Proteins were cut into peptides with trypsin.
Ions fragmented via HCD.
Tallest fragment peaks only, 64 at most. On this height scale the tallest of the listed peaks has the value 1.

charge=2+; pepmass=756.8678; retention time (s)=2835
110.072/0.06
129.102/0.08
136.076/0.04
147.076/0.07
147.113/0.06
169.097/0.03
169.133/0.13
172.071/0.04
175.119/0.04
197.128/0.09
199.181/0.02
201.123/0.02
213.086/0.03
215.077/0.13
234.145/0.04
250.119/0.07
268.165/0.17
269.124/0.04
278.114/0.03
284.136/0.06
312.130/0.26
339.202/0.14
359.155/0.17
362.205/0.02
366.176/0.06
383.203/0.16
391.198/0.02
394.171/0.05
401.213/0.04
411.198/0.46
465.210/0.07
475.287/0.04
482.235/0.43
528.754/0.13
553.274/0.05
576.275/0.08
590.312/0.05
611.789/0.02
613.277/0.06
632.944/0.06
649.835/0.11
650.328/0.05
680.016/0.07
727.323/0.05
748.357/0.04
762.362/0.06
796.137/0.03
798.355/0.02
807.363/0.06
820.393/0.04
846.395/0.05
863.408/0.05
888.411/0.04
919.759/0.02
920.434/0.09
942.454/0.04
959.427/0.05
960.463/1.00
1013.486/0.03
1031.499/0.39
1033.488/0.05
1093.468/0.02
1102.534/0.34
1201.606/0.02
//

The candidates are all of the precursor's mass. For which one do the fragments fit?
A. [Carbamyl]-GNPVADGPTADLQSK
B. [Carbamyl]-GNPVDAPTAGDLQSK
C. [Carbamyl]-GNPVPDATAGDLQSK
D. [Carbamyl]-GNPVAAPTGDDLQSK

Candidate D.

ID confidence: 0.99
Assigned peaks: {"129.102": "y1-H2O", "147.113": "y1", "169.097": "internal AP", "169.133": "internal PV-CO", "197.128": "internal PV", "215.077": "b2", "234.145": "y2", "268.165": "internal PVA", "284.136": "a3", "312.130": "b3", "339.202": "internal PVAA", "362.205": "y3", "383.203": "a4", "394.171": "b4-NH3", "411.198": "b4", "465.210": "b5-NH3", "475.287": "y4", "482.235": "b5", "553.274": "b6", "590.312": "y5", "649.835": "y13++", "650.328": "b7", "748.357": "prec-NH3++", "762.362": "y7", "863.408": "y8", "942.454": "y9-H2O", "960.463": "y9", "1013.486": "y10-H2O", "1031.499": "y10", "1102.534": "y11", "1201.606": "y12"}